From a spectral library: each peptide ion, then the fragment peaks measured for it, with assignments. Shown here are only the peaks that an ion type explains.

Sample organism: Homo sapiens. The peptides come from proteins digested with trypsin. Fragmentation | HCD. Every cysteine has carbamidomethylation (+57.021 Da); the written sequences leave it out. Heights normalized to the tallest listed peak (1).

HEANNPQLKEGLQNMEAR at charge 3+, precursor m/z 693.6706
101.071;0.27 "imm. Q"
104.053;0.39 "imm. M"
110.071;1.00 "imm. H"
171.112;0.12 "GL internal"
226.118;0.22 "PQ internal"
239.113;0.26 "a2+"
246.155;0.23 "y2+"
249.097;0.16 "b2-H2O+"
267.108;0.50 "b2+"
299.171;0.19 "GLQ internal"
332.143;0.14 "b6++"
566.230;0.51 "b5+"
588.294;0.14 "y10++"
620.283;0.12 "y5+"
687.999;0.21 "parent-NH3+++"
748.337;0.22 "y6+"
757.394;0.25 "y13++"
791.343;0.31 "b7+"
904.425;0.22 "b8+"
906.953;0.31 "y16++"
918.442;0.52 "y8+"
971.473;0.26 "y17++"
1047.484;0.63 "y9+"
1175.583;0.35 "y10+"
Certainty: 99%

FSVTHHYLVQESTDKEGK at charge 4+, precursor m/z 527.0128
101.072;0.10 "imm. Q"
102.056;0.10 "imm. E"
110.072;0.24 "imm. H"
120.081;1.00 "imm. F"
129.103;0.61 "y1-H2O+"
130.087;0.09 "y1-NH3+"
136.076;0.20 "imm. Y"
147.113;0.14 "y1+"
186.125;0.05 "y2-H2O+"
187.108;0.05 "y2-NH3+"
204.134;0.08 "y2+"
207.113;0.12 "a2+"
235.109;0.05 "b2+"
244.128;0.04 "DK internal"
315.168;0.05 "y3-H2O+"
461.274;0.09 "y4+"
493.247;0.05 "b8++"
576.297;0.06 "y5+"
677.339;0.05 "y6+"
764.371;0.06 "y7+"
893.415;0.06 "y8+"
1004.457;0.04 "y9-NH3+"
Certainty: 99%